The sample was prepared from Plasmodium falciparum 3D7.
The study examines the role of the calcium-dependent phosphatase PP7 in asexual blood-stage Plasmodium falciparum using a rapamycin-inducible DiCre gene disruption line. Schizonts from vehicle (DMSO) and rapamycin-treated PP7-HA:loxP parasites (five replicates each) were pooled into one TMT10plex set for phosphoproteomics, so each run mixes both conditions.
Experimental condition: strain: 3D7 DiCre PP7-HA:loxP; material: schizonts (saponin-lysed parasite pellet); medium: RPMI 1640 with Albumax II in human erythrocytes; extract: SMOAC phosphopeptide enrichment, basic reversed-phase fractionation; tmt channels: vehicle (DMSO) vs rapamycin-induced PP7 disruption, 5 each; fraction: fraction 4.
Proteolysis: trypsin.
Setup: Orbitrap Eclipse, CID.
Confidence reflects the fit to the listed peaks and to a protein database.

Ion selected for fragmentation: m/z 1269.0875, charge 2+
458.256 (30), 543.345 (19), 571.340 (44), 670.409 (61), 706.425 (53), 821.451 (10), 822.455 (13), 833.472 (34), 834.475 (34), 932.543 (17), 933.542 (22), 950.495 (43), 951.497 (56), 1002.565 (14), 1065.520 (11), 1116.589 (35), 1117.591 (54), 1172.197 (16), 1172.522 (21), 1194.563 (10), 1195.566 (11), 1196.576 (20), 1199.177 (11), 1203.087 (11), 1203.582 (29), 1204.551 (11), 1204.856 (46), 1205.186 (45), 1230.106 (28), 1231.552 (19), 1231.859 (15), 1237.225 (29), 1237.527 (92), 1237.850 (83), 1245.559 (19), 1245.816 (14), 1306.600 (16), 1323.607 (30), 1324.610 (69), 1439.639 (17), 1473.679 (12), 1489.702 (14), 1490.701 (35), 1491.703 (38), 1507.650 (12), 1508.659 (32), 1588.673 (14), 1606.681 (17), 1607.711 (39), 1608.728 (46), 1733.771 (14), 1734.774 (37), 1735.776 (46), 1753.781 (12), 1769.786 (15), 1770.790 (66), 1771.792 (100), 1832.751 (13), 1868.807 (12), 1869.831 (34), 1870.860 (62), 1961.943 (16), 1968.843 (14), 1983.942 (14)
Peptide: (tmt)-NNIVYVS(ph)DEEDEDLISAFR
Posterior probability: 99%
Close rivals: none
Modified residues: a TMT 6/10/11-plex tag on the N-terminus and phosphorylation on S7; Theoretical neutral mass: 2536.1573 Da; Mass error: +1.2 ppm; Observed mass: 2536.160 Da
Peak annotations: b2 = 458.26, a3 = 543.35, b3 = 571.34, b4 = 670.41, y6 = 706.43, y7 = 821.45, b5 = 833.47, b5 isotope = 834.48, b6 = 932.54, y8 = 950.50, y9 = 1065.52, b8-H3PO4 = 1116.59, y10 = 1194.56, y10 isotope = 1195.57, y11 = 1323.61, b11-H3PO4 = 1489.70, y13-H3PO4 = 1507.65, b13-H3PO4 = 1733.77, y15-H3PO4 = 1769.79